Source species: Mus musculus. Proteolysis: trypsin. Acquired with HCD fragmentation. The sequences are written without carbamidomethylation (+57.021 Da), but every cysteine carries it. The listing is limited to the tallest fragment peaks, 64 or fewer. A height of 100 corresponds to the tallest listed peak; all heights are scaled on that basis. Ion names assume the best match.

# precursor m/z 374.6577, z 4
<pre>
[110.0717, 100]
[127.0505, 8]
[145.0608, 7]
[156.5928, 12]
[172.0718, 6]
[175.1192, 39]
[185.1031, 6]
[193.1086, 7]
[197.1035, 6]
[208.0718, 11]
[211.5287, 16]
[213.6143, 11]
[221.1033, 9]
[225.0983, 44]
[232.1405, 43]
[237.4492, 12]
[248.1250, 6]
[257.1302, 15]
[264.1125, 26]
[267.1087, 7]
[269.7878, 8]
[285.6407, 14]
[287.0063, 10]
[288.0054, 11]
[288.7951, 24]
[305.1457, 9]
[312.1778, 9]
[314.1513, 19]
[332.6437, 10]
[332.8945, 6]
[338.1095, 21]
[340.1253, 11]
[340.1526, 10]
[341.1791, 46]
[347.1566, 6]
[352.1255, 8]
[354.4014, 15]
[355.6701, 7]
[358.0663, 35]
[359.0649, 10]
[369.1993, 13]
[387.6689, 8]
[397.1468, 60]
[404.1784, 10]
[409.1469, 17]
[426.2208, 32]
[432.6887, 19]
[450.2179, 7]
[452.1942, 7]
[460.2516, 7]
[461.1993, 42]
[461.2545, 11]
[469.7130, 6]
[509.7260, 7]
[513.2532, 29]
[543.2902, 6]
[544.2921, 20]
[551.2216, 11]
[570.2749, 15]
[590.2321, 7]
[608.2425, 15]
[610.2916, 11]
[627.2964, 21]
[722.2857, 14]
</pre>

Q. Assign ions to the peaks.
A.
m/z 175.1192: y1+
m/z 312.1778: y2+
m/z 156.5928: y2++
m/z 369.1993: y3+
m/z 185.1031: y3++
m/z 426.2208: y4+
m/z 213.6143: y4++
m/z 513.2532: y5+
m/z 257.1302: y5++
m/z 570.2749: y6+
m/z 285.6407: y6++
m/z 627.2964: y7+
m/z 314.1513: y7++
m/z 387.6689: y8++
m/z 225.0983: b2+
m/z 340.1253: b3+
m/z 397.1468: b4+
m/z 551.2216: b6+
m/z 608.2425: b7+
m/z 722.2857: b8+
m/z 248.1250: y5-H2O++
m/z 305.1457: y7-H2O++
m/z 355.6701: y8-CH4SO++
m/z 267.1087: b6-H2O++
m/z 590.2321: b7-H2O+
m/z 197.1035: a2+
m/z 127.0505: GS-H2O internal
m/z 145.0608: GS internal
m/z 172.0718: GN internal
m/z 110.0717: imm. H

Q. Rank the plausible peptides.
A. SHDGPGGNM[Oxidation]GGSGGHR (0.99)

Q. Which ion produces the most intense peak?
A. mz=110.0717; ion=imm. H; description=the immonium ion of histidine